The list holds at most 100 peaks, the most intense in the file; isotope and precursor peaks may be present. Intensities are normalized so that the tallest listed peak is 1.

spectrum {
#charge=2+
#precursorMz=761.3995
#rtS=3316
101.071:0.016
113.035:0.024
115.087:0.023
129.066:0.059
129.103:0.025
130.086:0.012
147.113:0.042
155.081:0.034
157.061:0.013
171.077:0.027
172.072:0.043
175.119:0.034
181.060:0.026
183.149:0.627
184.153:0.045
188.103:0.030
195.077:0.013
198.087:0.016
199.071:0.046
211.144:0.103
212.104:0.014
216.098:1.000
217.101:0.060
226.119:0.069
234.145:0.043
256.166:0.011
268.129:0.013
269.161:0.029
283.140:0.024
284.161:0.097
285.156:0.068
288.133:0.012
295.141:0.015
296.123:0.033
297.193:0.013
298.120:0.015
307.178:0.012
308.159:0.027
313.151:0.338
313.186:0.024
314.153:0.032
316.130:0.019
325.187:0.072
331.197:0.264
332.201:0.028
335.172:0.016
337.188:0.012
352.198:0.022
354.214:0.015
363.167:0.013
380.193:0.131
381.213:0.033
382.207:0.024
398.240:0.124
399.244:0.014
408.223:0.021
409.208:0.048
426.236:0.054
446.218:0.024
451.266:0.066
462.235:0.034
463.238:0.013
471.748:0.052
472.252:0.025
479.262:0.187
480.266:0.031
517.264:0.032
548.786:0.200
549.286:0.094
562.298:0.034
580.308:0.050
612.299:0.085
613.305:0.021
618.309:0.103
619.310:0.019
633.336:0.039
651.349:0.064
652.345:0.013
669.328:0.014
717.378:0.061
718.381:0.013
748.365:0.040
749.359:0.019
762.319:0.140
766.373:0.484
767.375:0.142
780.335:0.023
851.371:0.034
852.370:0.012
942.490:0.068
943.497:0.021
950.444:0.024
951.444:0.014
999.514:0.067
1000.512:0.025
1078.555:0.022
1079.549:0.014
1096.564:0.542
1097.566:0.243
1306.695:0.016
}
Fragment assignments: immonium Q (101.071), y1-H2O (129.103), y1-NH3 (130.086), y1 (147.113), internal PG (155.081), internal PI-CO (183.149), internal PI-CO+i (184.153), a2 (188.103), b2-H2O (198.087), b2-NH3 (199.071), internal PI (211.144), internal NP (212.104), b2 (216.098), b2+i (217.101), internal PQ (226.119), y2 (234.145), internal GPQ (283.140), a3 (285.156), b3-H2O (295.141), b3-NH3 (296.123), b3 (313.151), y3-H2O (313.186), b3+i (314.153), internal NPI (325.187), y3 (331.197), y3+i (332.201), internal PGPQ (380.193), internal GPQV (382.207), a4 (398.240), a4+i (399.244), b4-H2O (408.223), b4-NH3 (409.208), b4 (426.236), y9²⁺ (471.748), y9²⁺+i (472.252), internal PGPQV (479.262), internal PGPQV+i (480.266), y5 (517.264), y11²⁺ (548.786), y11²⁺+i (549.286), b6-H2O (562.298), b6 (580.308), internal PQVTAD (612.299), internal PQVTAD+i (613.305), y6 (618.309), y6+i (619.310), y7 (717.378), y7+i (718.381), y9 (942.490), y9+i (943.497), y10 (999.514), y10+i (1000.512), y11-H2O (1078.555), y11-H2O+i (1079.549), y11 (1096.564), y11+i (1097.566), y13 (1306.695)
Interpretation: TNPIPGPQVTADPSK
Chance of being right: 0.99
Monoisotopic mass: 1520.7835 Da | Share of listed intensity explained: 75% | Bonds covered: 11 of 14 | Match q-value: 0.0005 | Observed mass: 1520.784 Da | Cleavage: one end was not made by the enzyme | Stretches of unproven order: T1-N2, P7-Q8, A11-D12

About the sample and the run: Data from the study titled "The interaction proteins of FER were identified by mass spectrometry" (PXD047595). The sample was prepared from Arabidopsis thaliana. Recorded for this sample: genotype: FER-GFP transgenic; treatment: FER-GFP pull-down. Digest: trypsin. Acquired on Q Exactive Plus with HCD.